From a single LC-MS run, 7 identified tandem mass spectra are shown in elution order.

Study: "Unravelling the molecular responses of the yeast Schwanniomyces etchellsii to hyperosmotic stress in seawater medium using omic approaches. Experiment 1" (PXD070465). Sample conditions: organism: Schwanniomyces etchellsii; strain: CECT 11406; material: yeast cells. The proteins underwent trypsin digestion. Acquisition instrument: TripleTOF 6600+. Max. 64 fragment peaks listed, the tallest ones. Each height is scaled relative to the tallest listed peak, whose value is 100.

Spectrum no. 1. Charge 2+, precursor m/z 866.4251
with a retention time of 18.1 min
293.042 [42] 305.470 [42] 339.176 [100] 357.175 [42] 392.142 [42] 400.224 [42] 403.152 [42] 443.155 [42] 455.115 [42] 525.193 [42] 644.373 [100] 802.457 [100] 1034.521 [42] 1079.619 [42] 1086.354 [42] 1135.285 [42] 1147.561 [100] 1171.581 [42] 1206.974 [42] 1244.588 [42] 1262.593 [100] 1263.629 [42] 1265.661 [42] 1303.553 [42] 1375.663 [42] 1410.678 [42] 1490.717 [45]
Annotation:
644.37 y6
802.46 y8
1147.56 y11
1262.59 y12
1375.66 y13
357.18 b3
1244.59 y12-H2O
ID: EINLDSEEGTPSTAIR
Chance of being right: 90%
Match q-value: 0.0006

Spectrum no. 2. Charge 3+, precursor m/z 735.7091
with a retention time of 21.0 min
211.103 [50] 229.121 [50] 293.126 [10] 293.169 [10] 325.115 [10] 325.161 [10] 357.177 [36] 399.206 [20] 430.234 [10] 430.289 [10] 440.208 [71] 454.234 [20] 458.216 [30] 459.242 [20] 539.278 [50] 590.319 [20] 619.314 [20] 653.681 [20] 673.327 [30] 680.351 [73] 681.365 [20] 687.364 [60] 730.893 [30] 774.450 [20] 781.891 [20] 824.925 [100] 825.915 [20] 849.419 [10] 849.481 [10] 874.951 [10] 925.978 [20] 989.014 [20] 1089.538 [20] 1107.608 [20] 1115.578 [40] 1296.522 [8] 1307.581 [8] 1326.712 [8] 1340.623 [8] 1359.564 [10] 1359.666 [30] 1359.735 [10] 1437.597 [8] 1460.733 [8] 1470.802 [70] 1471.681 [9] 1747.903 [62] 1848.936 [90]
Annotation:
590.32 y6
1115.58 y11
680.35 y13^2
1460.73 y14
730.89 y14^2
824.93 y16^2
1747.90 y17
1848.94 y18
989.01 y19^2
229.12 b2
357.18 b3
458.22 b4
440.21 b4-H2O
539.28 b5-H2O
673.33 int. PFGDQK
ID: [Acetyl]-SVQTVSTTPFGDQKPGTSGLR
Chance of being right: 90%
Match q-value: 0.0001

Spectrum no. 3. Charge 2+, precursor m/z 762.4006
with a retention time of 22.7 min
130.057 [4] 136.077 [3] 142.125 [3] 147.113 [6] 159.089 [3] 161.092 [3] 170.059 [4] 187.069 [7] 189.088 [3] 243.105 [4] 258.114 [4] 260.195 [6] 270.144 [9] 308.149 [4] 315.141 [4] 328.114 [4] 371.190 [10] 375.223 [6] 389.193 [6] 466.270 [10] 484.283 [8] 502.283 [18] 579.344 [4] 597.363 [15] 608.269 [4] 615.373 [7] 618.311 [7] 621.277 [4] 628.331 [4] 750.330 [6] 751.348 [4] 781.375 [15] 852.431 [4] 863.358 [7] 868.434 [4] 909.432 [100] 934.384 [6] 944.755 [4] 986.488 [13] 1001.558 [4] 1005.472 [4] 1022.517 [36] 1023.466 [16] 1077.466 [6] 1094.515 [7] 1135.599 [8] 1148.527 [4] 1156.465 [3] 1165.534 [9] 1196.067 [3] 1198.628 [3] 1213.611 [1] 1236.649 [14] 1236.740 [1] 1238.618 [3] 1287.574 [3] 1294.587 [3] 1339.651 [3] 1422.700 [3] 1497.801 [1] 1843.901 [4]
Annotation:
147.11 y1
909.43 y8
1022.52 y9
1135.60 y10
1236.65 y11
189.09 b2
502.28 b5
615.37 b6
270.14 b3-H2O
371.19 b4-H2O
597.36 b6-H2O
161.09 a2
ID: TSVTLIPSENFTSK
Chance of being right: 90%
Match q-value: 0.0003
Looks chimeric with: DAANGAYEAAGEAAGNAYDQVEK (3+), giving y3 375.22, y5 618.31, y6 781.38, b9 863.36, y10 1094.52, y12 1294.59

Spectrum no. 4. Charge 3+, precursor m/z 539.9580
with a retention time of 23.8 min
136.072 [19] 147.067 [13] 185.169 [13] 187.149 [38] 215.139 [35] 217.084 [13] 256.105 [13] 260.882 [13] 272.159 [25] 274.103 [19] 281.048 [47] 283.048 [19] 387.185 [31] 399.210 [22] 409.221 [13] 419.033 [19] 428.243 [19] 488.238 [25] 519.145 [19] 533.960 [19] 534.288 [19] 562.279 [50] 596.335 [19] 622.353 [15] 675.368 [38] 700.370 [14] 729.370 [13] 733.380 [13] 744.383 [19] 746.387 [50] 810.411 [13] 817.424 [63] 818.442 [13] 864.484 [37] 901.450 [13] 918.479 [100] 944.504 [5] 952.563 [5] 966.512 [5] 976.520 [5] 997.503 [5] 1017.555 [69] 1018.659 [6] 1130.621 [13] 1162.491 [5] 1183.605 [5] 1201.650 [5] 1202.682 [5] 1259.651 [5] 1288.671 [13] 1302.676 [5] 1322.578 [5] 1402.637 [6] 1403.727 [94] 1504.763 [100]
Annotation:
399.21 y3
562.28 y4
675.37 y5
746.39 y6
817.42 y7
409.22 y7^2
918.48 y8
1017.56 y9
1130.62 y10
1201.65 y11
1403.73 y13
1504.76 y14
215.14 b2
488.24 b5
729.37 y6-NH3
901.45 y8-NH3
744.38 y14-NH3^2
1288.67 b13-H2O
533.96 p-H2O^3
534.29 p-NH3^3
217.08 int. TD
272.16 int. SAL
274.10 int. DSA
387.19 int. DSAL
ID: ITDSALVTAALYSHR
Chance of being right: 99%
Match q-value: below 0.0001

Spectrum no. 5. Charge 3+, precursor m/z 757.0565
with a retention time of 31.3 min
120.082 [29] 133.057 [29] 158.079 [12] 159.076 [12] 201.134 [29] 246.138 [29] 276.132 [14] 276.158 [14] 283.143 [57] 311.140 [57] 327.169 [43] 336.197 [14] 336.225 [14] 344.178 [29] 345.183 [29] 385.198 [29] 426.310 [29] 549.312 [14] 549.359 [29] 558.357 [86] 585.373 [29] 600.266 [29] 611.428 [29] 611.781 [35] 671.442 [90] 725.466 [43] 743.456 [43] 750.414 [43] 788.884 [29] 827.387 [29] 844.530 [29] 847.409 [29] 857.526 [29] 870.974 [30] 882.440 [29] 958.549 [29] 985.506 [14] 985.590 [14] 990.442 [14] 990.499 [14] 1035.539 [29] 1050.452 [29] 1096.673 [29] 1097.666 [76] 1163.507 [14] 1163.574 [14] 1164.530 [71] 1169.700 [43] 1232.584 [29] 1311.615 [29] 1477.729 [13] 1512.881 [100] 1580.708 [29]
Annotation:
558.36 y5
671.44 y6
336.23 y6^2
958.55 y9
345.18 b3
1164.53 b12
1311.62 b13
725.47 y7-NH3
327.17 b3-H2O
1580.71 b16-H2O
847.41 b17-H2O^2
120.08 F immonium
ID: TKDIGGSSSTTEFTDAILAKLN
Chance of being right: 90%
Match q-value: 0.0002

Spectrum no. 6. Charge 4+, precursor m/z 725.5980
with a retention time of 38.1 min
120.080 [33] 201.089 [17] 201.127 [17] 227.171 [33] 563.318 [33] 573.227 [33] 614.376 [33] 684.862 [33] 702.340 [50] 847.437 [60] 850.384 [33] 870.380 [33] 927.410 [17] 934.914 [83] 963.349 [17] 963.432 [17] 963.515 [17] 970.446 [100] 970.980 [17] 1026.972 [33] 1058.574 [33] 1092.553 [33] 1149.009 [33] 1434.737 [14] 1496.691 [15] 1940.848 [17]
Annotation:
702.34 y6
1496.69 y12
934.91 y15^2
1026.97 y17^2
227.17 b2
120.08 F immonium
ID: LIETFNEIAEDQEQFDKFYSAFSK
Chance of being right: 90%
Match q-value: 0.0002

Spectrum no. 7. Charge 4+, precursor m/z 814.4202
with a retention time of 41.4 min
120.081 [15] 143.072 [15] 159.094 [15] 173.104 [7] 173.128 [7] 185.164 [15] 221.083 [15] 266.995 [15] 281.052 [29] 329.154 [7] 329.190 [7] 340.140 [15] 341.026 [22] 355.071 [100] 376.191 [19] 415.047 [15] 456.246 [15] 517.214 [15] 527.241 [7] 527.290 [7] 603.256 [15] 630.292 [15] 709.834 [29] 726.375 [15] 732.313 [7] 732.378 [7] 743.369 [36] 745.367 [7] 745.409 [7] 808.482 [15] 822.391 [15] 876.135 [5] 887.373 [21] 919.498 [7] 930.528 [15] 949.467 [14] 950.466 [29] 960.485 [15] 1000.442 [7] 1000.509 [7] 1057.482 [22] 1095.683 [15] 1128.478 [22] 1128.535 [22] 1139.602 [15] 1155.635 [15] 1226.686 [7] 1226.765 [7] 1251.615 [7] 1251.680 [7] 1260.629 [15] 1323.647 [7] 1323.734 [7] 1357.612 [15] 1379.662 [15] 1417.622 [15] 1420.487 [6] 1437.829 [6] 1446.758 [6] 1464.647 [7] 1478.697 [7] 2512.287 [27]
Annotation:
887.37 y7
1000.44 y8
1057.48 y9
1417.62 y13
822.39 y15^2
2512.29 y23
517.21 b4
630.29 b5
743.37 b6
456.25 int. DNLL
120.08 F immonium
159.09 W immonium
ID: WTDNLLPARQFGLVILTTSAGIMDHEEAR
Chance of being right: 90%
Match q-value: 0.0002